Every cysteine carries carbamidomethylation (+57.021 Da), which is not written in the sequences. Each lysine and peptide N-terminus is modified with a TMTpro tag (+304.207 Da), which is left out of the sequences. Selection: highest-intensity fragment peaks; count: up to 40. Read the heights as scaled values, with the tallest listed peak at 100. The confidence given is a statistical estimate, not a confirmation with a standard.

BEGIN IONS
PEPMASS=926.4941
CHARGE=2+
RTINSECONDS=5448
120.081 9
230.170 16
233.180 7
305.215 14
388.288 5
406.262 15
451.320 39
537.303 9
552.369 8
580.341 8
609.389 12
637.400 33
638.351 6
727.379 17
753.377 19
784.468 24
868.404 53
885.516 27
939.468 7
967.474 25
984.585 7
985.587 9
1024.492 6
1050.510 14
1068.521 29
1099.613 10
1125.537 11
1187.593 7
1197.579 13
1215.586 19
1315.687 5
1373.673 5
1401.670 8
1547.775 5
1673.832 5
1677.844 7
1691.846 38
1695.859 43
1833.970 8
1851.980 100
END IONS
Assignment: TMTDDVTFWK
Confidence: high, 99%
PTMs: only the fixed ones
Molecular formula: C72[13C]14H132N14[15N]4O24S
Calculated monoisotopic mass: 1850.9734 Da
Error: +0.2 ppm
Explained intensity: 70%
Bond coverage: 9 of 9
From protein: Clathrin heavy chain 1 (Cltc, P11442)
Position in protein: 103-112
Organism: Rattus norvegicus
Peptide ends: one end was not made by the enzyme
Order taken from the database: none
Peak assignments:
120.081 → immonium F
305.215 → tag ion
406.262 → b1
451.320 → y1
537.303 → b2
637.400 → y2
638.351 → b3
753.377 → b4
784.468 → y3
868.404 → b5
885.516 → y4
967.474 → b6
984.585 → y5
1050.510 → b7-H2O
1068.521 → b7
1099.613 → y6
1187.593 → a8
1197.579 → b8-H2O
1215.586 → b8
1315.687 → y8
1373.673 → a9
1401.670 → b9
1851.980 → precursor

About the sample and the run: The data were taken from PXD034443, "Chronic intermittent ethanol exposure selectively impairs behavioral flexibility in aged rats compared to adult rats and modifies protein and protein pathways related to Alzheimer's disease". Organism of origin: Rattus norvegicus. Sample conditions: material: hippocampus; time: young adult (8 weeks old at start); tmt mix: ethanol gavage and water gavage rats; fraction: 5. Digestion was done with trypsin. The instrument used was Q Exactive HF.